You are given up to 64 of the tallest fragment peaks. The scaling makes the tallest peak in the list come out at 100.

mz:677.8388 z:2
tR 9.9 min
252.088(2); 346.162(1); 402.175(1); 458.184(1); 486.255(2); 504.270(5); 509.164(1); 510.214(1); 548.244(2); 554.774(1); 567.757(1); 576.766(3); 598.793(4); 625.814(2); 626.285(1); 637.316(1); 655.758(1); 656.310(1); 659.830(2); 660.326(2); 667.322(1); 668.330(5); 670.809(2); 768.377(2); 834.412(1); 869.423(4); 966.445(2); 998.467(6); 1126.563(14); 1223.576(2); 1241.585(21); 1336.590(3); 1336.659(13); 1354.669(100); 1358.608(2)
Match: LDKETTYDEIK [0.99]
Molecular formula: C59H95N13O23; Mass error: -2.5 ppm; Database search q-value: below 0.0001; Protein's organism: Saccharomyces cerevisiae; Neutral mass: 1353.663 Da; Stretches of unproven order: I10-K11
Labelled peaks: 486.255 b4, 504.270 y4, 548.244 b9++, 554.774 y9-H2O++, 667.322 y5, 768.377 y6, 869.423 y7, 966.445 b8, 998.467 y8, 1126.563 y9, 1223.576 y10-H2O, 1241.585 y10, 1354.669 precursor

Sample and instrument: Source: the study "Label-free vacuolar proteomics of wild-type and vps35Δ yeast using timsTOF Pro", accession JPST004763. This one is from Saccharomyces cerevisiae. Sample details: strain: BY4741; material: isolated vacuoles; genotype: vps35 deletion; time: stationary phase. Protein digestion was performed with trypsin. MS used: timsTOF Pro.